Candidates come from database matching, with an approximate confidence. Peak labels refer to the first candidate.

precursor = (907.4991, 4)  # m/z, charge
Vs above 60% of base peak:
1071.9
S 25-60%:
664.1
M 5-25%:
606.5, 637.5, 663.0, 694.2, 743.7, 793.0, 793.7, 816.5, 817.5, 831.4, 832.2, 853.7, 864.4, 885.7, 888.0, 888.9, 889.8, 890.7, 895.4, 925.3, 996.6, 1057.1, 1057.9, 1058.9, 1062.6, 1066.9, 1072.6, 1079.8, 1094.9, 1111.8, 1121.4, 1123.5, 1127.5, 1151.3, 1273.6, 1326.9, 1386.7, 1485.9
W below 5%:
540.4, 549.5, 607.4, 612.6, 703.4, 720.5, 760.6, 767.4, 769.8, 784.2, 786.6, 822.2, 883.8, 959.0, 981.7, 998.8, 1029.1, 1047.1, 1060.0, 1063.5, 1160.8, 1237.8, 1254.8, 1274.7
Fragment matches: 760.6: y7 | 1326.9: y12 | 664.1: y12^2+ | 959.0: y17^2+ | 1071.9: y19^2+ | 1121.4: y20^2+ | 831.4: b8 | 1273.6: b12 | 1386.7: b13 | 1485.9: b14 | 1094.9: b20^2+ | 1151.3: b21^2+ | 1062.6: y19-H2O^2+ | 1274.7: b12 iso1
Peptide call: IIGEGITFDDVLLVPQYSQVIPNQVQLGTQLTK
Assignment confidence: 90%
Next best: none close
Molecular formula: C165H268N40O51
Theoretical neutral mass: 3625.9607 Da
Share of listed intensity explained: 40%
Bond coverage: 8 of 32
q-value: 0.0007
Protein's organism: Butyrivibrio fibrisolvens
Order not fixed by the main ion series: I1-F8, D9-L12, P15-Q16, Y17-V20, P22-Q26, L27-K33

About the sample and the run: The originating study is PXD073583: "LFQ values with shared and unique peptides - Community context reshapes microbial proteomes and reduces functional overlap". The sample: medium: YCFA medium. The enzyme used for digestion was trypsin. Acquired with CID fragmentation. Low-resolution MS/MS; allow 0.5 m/z on fragment masses.